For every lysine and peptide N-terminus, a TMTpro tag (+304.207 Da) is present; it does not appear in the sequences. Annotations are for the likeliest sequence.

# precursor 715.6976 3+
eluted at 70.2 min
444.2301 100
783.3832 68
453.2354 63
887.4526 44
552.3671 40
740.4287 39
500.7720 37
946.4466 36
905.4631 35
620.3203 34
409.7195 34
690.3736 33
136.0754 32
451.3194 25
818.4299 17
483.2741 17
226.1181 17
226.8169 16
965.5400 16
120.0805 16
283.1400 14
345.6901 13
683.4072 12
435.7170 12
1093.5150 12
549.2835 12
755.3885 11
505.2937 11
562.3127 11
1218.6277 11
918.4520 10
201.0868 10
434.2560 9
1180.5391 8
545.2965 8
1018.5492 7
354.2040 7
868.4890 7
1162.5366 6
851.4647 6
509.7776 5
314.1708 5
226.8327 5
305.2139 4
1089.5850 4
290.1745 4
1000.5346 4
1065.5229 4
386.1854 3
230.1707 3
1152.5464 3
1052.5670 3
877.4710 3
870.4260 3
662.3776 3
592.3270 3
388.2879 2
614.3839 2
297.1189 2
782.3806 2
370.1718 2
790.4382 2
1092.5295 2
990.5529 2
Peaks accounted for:
ion	m/z
Imm-F	120.0805
Imm-Y	136.0754
int(PQG)	283.1400
intact tag	305.2139
int(SPQG)	370.1718
y1	451.3194
y6++	483.2741
b2	549.2835
y2	552.3671
a3	592.3270
b3	620.3203
y3	683.4072
y4	740.4287
a4	755.3885
b4	783.3832
y5-NH3	851.4647
y5	868.4890
a5	918.4520
b5	946.4466
y6	965.5400
y7	1052.5670
a6	1065.5229
b6	1093.5150
a7	1152.5464
b7-H2O	1162.5366
b7	1180.5391
Possible identities:
1. DEAYYFSPQGMTK [almost certain]
Chemical formula: C85[13C]14H147N17[15N]4O29S | Bonds covered: 11 of 12 | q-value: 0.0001 | Observed mass: 2144.071 Da

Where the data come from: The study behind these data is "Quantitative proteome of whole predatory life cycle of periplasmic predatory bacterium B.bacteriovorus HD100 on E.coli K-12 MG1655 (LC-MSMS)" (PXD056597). Species: Bdellovibrio bacteriovorus HD100. Recorded for this sample: strain: HD100 and K-12 MG1655; material: cell pellet; genotype: wild type; medium: Ca/HEPES buffer. Proteins were proteolysed with trypsin. The mass spectrometer used for acquisition was Orbitrap Fusion Lumos.